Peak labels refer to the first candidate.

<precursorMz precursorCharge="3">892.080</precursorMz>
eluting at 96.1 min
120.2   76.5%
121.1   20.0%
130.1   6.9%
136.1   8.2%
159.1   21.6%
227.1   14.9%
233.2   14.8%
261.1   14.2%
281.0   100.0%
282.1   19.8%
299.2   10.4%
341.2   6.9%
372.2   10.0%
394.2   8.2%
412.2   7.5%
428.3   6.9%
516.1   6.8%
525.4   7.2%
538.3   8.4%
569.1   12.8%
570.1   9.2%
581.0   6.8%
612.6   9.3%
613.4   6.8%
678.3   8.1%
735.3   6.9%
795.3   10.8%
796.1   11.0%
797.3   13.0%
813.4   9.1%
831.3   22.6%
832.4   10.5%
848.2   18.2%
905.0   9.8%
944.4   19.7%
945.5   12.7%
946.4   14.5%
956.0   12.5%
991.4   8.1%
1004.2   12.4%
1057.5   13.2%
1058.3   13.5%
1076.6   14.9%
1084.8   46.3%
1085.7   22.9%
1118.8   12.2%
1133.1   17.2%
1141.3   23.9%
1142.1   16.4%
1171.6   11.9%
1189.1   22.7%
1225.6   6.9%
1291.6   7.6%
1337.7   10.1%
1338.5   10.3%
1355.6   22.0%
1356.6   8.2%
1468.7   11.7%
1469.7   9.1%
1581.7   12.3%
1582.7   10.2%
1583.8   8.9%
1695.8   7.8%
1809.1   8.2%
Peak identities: 120.2 -> imm F, 159.1 -> imm W, 281.0 -> y2, 372.2 -> b3, 394.2 -> y3, 569.1 -> b6-H2O or y9++, 795.3 -> b8-H2O, 813.4 -> b8, 905.0 -> b17++, 1084.8 -> b20++, 1141.3 -> b21++, 1337.7 -> y11 or b13, 1809.1 -> b17
Assignment: WANTGGPEPSNLLAEDRDEDLLFD - 90%
Mods: none; Theoretical neutral mass: 2673.2195 Da; Bonds covered: 6 of 23; Protein: V-type proton ATPase subunit D (XELAEV_18042668mg, A0A974C4L7); Residues: 242-265; Protein's organism: Xenopus laevis; Observed mass: 2673.218 Da; Residues the ladder does not order: W1-N3, T4-E8, P9-R17, D18-D20, F23-D24

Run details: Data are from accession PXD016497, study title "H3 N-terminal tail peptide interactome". Taxon: Xenopus laevis. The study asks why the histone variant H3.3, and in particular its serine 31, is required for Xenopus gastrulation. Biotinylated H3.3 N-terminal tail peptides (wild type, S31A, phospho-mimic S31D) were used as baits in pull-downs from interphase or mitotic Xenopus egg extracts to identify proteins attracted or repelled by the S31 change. Recorded for this sample: material: egg extract; extract: biotinylated H3.3 N-terminal tail peptide pull-down, streptavidin beads. Proteolysis was carried out with trypsin. MS2 spectra: HCD, acquired on Orbitrap Fusion. Fragments were measured at unit resolution, so match them within 0.5 m/z.